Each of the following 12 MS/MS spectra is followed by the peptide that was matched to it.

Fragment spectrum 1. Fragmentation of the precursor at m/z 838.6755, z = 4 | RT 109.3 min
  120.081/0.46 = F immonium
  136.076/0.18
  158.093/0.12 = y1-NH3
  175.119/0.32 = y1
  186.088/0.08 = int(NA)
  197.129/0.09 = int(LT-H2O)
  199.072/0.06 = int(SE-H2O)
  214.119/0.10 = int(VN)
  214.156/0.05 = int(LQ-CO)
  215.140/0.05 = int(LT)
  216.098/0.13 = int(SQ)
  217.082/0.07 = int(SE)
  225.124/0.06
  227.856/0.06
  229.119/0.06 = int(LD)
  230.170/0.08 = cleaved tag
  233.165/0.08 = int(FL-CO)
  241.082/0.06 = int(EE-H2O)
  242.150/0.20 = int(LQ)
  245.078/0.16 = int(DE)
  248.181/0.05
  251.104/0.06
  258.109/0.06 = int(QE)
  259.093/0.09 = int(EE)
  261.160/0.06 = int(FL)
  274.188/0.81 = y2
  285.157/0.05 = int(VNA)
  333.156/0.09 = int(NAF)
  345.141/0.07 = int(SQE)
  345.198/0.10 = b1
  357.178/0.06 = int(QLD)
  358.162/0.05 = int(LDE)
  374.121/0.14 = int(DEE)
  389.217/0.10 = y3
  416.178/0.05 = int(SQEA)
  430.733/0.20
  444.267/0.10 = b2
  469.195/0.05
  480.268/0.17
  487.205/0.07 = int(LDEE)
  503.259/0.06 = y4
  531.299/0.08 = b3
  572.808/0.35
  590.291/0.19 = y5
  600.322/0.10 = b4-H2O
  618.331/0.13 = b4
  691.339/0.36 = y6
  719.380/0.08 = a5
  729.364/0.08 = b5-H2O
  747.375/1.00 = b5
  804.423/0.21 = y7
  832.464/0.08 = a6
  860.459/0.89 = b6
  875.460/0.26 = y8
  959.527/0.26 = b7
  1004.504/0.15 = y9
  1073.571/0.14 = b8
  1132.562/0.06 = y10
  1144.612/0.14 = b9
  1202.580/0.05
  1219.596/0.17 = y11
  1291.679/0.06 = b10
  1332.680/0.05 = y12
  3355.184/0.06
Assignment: [TMT6plex]-DVSSELVNAFLQLDEEISQEALTSNDVR with an M+1 precursor
Confidence: 99%
Explained intensity: 87%
Cleavages seen: 22 of 27

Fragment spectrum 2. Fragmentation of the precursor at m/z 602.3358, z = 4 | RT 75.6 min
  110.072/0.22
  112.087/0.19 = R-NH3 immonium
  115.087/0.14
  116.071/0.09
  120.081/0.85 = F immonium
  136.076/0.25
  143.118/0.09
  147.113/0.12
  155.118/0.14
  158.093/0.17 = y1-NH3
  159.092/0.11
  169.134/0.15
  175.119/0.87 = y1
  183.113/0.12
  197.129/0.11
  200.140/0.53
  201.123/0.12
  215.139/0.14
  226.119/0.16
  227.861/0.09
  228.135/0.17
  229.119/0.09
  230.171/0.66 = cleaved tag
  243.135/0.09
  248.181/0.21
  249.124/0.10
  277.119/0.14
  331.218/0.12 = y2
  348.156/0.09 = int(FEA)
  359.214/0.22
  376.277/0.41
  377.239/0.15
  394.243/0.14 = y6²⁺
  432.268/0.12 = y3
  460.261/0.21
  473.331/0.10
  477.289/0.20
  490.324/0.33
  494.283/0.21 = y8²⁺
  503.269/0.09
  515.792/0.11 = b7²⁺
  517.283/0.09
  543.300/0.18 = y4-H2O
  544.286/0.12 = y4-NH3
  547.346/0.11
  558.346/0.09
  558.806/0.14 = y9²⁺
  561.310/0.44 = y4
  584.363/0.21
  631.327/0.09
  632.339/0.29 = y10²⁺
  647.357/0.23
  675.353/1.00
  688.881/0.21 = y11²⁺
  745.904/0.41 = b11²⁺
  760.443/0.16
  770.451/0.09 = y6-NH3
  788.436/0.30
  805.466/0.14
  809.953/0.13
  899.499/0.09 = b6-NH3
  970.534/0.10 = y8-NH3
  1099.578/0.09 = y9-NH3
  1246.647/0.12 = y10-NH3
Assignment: ETTNIK[TMT6plex]NIFEAELLETRR
Confidence: 99%
Explained intensity: 43%
Cleavages seen: 10 of 17

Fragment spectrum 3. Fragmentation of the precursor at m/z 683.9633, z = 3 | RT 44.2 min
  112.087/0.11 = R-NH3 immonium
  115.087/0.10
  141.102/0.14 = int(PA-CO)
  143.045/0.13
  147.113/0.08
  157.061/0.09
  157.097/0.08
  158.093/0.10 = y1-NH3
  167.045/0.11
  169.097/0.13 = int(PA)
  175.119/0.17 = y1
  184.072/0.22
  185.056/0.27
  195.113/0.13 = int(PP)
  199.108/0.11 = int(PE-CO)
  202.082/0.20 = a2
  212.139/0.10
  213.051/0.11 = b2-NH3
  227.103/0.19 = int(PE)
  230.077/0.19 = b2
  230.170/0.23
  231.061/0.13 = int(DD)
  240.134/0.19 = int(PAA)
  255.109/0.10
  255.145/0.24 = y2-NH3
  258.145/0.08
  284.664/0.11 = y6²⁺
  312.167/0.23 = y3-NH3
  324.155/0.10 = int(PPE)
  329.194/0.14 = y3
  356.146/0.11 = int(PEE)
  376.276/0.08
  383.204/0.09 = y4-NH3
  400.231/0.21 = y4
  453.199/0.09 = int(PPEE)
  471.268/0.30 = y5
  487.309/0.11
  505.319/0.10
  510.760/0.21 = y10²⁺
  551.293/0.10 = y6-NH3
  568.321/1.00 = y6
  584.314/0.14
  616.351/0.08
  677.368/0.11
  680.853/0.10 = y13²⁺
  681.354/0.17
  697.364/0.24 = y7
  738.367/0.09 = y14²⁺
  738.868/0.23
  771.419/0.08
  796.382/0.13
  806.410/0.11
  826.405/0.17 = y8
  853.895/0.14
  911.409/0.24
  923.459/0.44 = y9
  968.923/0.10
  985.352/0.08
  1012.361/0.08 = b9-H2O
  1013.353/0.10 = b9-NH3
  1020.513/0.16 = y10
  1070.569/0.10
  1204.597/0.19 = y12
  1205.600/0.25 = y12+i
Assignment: NDDDDDRPSPPEEPAAGPR
Confidence: 99%
Explained intensity: 65%
Cleavages seen: 13 of 18

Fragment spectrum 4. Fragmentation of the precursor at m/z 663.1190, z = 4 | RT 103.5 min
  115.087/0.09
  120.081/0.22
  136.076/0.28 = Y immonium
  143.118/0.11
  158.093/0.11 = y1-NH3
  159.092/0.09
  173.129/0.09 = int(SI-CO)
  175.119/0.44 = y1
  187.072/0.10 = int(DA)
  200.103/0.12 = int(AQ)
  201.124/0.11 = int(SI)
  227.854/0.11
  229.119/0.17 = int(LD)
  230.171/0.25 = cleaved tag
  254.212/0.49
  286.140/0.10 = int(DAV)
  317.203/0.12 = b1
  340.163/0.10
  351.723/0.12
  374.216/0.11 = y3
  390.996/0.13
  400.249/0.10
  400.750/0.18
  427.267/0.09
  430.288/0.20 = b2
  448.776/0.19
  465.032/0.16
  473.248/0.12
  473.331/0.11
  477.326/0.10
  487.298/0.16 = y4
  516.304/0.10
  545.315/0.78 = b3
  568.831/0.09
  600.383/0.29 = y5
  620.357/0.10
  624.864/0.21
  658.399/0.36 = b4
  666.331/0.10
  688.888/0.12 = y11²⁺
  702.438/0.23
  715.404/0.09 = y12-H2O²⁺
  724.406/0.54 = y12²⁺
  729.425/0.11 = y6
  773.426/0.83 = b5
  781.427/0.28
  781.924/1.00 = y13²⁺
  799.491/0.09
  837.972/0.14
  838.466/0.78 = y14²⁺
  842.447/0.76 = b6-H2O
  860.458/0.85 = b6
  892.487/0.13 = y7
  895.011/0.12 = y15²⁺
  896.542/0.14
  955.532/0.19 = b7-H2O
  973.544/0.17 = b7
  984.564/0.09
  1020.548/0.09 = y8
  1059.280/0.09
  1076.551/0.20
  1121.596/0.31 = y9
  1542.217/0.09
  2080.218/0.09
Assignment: [TMT6plex]-SLDLDSIIDAVRTQYELIAQR with an M+1 precursor
Confidence: 99%
Explained intensity: 68%
Cleavages seen: 18 of 20

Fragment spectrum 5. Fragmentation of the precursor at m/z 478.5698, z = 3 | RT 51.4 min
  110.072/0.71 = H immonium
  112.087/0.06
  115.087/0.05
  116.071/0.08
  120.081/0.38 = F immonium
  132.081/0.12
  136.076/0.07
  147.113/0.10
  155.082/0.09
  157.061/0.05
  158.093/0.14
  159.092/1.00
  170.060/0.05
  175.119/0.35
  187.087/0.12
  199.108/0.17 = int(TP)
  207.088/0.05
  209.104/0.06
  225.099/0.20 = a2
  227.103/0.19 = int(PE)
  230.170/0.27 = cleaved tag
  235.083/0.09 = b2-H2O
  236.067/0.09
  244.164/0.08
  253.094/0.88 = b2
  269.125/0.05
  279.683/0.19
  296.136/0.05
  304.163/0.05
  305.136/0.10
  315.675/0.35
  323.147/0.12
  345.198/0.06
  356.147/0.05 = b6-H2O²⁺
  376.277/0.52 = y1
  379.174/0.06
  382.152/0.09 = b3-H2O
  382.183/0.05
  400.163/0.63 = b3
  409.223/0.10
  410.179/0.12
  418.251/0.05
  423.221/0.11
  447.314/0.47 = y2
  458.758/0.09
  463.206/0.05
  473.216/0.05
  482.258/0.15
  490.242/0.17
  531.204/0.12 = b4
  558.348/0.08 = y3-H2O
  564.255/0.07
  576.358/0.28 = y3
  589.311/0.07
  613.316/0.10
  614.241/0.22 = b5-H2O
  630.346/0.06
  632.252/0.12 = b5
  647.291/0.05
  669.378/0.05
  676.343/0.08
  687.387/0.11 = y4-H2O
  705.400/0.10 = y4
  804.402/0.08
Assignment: DHFMTPEEAK[TMT6plex]
Confidence: 99%
Explained intensity: 53%
Cleavages seen: 8 of 9

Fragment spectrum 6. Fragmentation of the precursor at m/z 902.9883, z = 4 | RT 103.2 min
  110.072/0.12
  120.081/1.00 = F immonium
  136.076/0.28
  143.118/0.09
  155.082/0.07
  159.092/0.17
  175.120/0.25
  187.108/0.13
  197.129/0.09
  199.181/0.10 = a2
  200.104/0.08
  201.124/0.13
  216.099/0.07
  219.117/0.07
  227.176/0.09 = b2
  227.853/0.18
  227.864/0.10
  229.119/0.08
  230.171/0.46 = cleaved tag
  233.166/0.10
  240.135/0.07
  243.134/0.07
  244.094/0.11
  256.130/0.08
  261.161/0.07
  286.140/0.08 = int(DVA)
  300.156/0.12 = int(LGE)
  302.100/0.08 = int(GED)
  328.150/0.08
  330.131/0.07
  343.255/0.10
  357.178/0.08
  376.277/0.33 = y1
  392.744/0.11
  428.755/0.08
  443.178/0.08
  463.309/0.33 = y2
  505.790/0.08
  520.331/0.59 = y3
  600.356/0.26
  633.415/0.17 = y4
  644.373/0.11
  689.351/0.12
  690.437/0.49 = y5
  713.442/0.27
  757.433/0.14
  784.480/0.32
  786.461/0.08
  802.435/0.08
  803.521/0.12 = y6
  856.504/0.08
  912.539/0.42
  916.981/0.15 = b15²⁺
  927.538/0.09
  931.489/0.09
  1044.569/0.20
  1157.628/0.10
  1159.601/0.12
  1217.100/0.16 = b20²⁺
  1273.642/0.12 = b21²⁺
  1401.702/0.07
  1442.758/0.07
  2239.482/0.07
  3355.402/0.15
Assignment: LLGEDVATEVADK[TMT6plex]FDLEENDLLFLGIGSK[TMT6plex]
Confidence: 90%
Explained intensity: 42%
Cleavages seen: 10 of 28

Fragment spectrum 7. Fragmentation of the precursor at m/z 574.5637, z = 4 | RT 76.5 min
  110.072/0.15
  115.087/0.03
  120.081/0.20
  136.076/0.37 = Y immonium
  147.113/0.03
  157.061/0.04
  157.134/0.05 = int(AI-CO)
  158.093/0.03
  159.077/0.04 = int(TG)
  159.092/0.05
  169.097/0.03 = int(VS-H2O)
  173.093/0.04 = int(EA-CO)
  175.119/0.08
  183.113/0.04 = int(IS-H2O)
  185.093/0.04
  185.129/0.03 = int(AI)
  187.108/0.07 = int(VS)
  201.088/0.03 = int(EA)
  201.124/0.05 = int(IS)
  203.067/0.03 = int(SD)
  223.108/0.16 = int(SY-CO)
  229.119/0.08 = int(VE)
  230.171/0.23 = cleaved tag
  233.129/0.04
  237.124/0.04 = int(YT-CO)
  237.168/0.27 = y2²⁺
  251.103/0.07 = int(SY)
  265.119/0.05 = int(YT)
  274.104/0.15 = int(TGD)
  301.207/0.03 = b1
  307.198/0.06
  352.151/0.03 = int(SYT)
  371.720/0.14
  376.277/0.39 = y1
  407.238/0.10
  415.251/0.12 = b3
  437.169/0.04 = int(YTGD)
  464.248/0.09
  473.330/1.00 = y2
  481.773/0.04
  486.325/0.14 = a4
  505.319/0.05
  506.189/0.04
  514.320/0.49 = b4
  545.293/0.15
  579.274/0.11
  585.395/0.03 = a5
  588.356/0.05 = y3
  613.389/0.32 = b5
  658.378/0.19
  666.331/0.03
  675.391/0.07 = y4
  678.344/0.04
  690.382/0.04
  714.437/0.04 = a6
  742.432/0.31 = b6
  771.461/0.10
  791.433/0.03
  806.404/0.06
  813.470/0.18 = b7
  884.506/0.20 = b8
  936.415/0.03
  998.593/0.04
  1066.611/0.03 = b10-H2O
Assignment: [TMT6plex]-AGGVVEAAISYTGDVSDPK[TMT6plex] with an M+1 precursor
Confidence: 99%
Explained intensity: 72%
Cleavages seen: 11 of 18

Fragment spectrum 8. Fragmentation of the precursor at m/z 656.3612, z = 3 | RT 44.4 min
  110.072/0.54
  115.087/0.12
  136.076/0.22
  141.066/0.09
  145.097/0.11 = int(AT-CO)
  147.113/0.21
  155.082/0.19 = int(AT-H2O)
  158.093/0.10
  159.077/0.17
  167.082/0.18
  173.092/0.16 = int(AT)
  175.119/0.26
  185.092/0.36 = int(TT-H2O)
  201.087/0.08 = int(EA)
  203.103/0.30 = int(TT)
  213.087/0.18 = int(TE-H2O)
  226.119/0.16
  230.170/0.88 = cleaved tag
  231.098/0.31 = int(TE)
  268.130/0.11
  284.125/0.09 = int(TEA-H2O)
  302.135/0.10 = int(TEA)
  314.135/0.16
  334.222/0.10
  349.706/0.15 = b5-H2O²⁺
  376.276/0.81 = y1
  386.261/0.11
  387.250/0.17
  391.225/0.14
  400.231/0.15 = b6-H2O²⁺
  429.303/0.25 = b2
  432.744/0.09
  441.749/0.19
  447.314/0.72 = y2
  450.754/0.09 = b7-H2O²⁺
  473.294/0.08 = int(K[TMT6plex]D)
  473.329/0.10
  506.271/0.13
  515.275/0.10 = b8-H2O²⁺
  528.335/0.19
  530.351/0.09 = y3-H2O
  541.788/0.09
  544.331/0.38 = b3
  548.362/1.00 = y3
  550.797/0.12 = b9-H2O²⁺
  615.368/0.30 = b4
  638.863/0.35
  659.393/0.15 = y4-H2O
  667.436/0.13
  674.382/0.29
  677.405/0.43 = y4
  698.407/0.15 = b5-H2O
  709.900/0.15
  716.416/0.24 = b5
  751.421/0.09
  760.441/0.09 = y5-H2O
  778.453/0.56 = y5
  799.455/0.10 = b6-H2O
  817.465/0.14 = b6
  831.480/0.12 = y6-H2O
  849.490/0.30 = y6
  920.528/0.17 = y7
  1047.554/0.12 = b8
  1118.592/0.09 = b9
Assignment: AK[TMT6plex]DATTTEAATETAK[TMT6plex]
Confidence: 99%
Explained intensity: 68%
Cleavages seen: 12 of 14

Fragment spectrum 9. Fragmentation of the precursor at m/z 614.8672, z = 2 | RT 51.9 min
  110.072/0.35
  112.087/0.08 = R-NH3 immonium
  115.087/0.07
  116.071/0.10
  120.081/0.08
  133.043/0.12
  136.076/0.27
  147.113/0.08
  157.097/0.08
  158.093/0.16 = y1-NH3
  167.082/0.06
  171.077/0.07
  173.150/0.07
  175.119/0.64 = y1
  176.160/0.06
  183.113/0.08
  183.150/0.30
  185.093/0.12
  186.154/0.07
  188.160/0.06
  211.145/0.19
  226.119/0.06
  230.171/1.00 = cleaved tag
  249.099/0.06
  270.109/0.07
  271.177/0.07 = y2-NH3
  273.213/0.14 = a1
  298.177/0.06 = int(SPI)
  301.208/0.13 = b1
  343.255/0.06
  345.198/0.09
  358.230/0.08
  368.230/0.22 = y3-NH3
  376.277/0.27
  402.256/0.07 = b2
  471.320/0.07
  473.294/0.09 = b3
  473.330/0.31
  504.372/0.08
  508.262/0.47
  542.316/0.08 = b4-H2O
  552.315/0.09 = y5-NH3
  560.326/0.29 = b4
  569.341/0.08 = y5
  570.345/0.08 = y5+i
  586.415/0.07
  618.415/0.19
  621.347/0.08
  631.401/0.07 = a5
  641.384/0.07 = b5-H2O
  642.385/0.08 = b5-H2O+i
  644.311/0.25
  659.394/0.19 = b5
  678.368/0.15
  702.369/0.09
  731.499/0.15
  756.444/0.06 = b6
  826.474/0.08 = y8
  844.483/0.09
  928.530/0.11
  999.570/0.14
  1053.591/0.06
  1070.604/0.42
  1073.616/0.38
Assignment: [TMT6plex]-ATASVPSPIR with an M+1 precursor
Confidence: 99%
Explained intensity: 39%
Cleavages seen: 7 of 9

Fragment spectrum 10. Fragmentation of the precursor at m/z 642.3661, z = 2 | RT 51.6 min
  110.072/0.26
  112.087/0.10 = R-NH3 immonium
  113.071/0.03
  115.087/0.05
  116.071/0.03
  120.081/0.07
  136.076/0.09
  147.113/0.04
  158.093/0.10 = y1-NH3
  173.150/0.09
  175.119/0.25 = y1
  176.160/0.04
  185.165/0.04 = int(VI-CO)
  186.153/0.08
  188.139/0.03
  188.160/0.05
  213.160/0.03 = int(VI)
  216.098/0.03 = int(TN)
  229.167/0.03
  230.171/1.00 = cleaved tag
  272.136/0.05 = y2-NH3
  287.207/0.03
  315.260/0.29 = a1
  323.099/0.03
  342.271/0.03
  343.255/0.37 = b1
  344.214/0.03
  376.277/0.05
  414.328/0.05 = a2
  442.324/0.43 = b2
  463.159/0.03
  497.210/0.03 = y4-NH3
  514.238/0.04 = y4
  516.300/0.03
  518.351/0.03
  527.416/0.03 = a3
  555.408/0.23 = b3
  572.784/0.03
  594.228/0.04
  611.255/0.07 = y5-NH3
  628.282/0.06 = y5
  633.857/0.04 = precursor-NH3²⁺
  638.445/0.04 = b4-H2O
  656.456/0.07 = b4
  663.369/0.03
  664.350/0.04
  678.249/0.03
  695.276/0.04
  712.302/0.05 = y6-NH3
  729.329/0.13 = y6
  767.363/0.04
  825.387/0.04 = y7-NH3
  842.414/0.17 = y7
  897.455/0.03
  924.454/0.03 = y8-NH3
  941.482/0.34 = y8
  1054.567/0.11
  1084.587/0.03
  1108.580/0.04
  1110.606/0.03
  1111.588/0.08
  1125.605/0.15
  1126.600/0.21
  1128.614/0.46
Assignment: [TMT6plex]-IVITND[Dehydrated]QNR
Confidence: 90%
Explained intensity: 62%
Cleavages seen: 6 of 8

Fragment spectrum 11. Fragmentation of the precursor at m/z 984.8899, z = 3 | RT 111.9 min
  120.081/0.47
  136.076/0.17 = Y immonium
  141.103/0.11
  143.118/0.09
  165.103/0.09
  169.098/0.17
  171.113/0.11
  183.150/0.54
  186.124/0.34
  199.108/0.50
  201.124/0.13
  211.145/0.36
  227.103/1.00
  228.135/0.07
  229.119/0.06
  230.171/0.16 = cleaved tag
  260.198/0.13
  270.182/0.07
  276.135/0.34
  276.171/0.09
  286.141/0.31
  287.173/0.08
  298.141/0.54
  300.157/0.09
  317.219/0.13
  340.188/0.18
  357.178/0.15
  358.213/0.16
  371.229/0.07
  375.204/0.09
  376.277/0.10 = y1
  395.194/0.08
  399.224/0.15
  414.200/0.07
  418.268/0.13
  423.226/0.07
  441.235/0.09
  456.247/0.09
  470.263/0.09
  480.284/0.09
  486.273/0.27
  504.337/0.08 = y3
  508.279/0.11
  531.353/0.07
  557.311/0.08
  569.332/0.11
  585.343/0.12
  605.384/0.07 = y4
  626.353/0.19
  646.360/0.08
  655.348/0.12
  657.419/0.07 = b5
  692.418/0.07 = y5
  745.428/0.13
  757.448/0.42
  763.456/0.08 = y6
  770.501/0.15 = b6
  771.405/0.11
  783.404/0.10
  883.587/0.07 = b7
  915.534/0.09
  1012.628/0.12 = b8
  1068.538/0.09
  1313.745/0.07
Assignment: [TMT6plex]-GVGLTLIEVAEGYTVDDIIASTGAK[TMT6plex] with an M+2 precursor
Confidence: 85%
Explained intensity: 11%
Cleavages seen: 9 of 24

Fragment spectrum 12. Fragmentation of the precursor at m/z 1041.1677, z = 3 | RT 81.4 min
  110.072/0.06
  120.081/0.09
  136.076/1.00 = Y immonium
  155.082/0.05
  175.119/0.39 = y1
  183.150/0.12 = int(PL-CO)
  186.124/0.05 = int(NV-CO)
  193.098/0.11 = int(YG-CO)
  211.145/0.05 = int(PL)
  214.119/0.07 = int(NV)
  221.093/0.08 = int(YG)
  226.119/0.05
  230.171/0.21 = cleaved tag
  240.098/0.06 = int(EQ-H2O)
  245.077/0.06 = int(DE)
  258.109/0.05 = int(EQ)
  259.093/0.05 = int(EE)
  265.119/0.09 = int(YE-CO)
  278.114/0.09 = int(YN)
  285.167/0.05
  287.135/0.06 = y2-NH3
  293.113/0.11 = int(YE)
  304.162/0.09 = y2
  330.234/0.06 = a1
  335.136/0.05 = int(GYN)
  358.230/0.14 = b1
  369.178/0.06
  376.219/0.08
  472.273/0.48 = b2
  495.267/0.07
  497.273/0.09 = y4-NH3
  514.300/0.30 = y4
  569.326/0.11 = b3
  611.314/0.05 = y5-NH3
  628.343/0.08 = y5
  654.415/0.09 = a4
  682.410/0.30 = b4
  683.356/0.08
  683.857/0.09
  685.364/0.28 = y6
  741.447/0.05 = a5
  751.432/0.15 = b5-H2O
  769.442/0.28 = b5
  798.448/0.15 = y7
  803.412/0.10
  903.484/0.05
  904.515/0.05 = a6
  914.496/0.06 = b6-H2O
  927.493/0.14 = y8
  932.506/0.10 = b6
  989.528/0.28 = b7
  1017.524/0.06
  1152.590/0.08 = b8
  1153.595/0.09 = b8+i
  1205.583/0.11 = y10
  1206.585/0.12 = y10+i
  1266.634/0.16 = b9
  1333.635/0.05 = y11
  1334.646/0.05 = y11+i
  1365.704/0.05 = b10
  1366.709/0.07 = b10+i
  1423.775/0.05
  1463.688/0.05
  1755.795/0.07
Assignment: [TMT6plex]-QNPLSYGYNVYEEQYDELGNPIER with an M+2 precursor
Confidence: 99%
Explained intensity: 87%
Cleavages seen: 19 of 23

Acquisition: Taxonomy: Drosophila melanogaster. The sample: extract: iPOND streptavidin pull-down of EdU-labelled nascent chromatin; multiplexed conditions: EdU pulse and thymidine chase replicates. Protease for the digest: trypsin. The fragmentation method was HCD.